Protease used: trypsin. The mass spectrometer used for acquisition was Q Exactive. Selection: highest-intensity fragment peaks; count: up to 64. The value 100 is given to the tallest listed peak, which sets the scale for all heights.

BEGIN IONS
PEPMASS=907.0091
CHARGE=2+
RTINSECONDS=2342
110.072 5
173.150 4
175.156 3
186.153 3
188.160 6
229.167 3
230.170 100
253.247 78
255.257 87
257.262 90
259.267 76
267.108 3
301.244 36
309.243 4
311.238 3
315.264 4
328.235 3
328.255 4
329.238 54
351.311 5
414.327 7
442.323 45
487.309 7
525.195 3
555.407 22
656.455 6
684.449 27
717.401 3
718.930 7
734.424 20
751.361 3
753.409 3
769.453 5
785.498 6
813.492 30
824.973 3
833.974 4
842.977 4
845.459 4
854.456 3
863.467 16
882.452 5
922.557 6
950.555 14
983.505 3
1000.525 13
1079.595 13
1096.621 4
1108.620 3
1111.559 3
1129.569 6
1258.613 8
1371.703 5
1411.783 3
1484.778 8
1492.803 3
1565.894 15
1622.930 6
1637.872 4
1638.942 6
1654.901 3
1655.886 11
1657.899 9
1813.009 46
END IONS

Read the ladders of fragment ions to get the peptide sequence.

Precursor m/z 907.0091 at 2+ works out to 1812.004 Da neutral mass.

y ions read from the C-terminal end; the starting point is water plus a proton (19.018):
y? 734.424: +715.406 = a gap, left open
y? 863.467: +129.043 = E
y? 1000.525: +137.058 = H
y? 1129.569: +129.044 = E
y? 1258.613: +129.044 = E
y? 1371.703: +113.090 = L/I
y? 1484.778: +113.075 = L/I
End of the y ladder to MH+: 328.23 = V with the terminal +229.16

The b ions, taken from the N-terminus, build up from a proton (1.007):
b1 329.238: +328.231 = V with the terminal +229.16
b2 442.323: +113.085 = L/I
b3 555.407: +113.084 = L/I
b4 684.449: +129.042 = E
b5 813.492: +129.043 = E
b6 950.555: +137.063 = H
b7 1079.595: +129.040 = E
b9 1565.894: +486.299 = a gap that may be E + K(+229.16) (this step gives no order)
MH+ minus water minus the last b ion: 229.11 = a gap that may be Q + T (this step gives no order)

Combined: (+229.16)-VLLEEHE[486.299][229.11]. These steps give only the mass of each gap. Read L as L or I.

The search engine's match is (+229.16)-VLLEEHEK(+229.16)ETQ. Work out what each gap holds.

K(+229.16)E weighs 486.300, for the gap of 486.299.
TQ weighs 229.106, for the gap of 229.11.
The peptide's calculated mass is 1812.003 Da.

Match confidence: very strong
Peaks accounted for: 734.424: y4+, 863.467: y5+, 1000.525: y6+, 1129.569: y7+, 1258.613: y8+, 1371.703: y9+, 1484.778: y10+, 329.238: b1+, 442.323: b2+, 555.407: b3+, 684.449: b4+, 813.492: b5+, 950.555: b6+, 1079.595: b7+, 718.930: b8++, 1565.894: b9+, 833.974: b10++, 717.401: y4-NH3+, 845.459: y5-H2O+, 983.505: y6-NH3+, 1111.559: y7-H2O+, 824.973: b10-H2O++, 301.244: a1+, 414.327: a2+, 656.455: a4+, 785.498: a5+, 922.557: a6+, 1813.009: p+, 525.195: int(EEHE), 753.409: int(EHEK(+229.16)), 110.072: imm. H, 230.170: intact tag